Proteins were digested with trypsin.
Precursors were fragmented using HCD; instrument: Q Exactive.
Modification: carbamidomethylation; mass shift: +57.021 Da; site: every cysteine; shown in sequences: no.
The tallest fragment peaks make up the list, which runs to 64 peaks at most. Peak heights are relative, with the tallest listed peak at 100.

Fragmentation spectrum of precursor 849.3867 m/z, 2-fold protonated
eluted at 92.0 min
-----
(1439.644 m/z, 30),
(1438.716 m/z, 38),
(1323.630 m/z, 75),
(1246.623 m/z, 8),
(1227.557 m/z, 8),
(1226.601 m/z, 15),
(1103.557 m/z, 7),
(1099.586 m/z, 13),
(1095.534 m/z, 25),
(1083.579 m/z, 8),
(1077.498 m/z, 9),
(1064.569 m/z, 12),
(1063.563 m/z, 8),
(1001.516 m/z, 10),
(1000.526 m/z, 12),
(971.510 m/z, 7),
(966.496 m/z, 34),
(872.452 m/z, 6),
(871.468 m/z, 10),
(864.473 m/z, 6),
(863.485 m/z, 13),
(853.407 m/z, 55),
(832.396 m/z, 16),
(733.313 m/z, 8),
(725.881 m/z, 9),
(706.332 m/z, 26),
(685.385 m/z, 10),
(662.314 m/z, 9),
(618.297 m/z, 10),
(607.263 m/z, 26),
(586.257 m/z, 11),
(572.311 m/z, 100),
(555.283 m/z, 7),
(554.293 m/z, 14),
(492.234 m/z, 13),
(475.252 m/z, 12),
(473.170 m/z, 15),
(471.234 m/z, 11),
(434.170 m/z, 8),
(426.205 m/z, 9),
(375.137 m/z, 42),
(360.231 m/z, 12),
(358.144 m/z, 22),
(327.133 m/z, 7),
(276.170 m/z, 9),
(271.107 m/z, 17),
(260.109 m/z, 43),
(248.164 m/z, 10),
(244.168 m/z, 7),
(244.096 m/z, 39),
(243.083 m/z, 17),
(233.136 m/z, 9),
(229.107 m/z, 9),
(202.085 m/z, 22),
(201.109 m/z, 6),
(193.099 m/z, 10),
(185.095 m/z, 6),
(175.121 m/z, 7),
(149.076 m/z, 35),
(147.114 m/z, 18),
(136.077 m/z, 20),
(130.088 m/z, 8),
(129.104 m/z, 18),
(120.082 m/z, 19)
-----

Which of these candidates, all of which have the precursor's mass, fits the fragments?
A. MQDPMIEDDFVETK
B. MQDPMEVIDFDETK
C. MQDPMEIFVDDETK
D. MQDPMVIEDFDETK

Candidate C. b and y ion matches: 8 for A, 9 for B, 12 for C and 8 for D.

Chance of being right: 99%
Assignments: {"147.114": "y1", "248.164": "y2", "492.234": "y4", "607.263": "y5", "706.332": "y6", "853.407": "y7", "966.496": "y8", "1095.534": "y9", "1323.630": "y11", "662.314": "y11++", "260.109": "b2", "375.137": "b3", "129.104": "y1-H2O", "130.088": "y1-NH3", "243.083": "b2-NH3", "358.144": "int PME", "360.231": "int IFV", "471.234": "int PMEI", "120.082": "imm(F)"}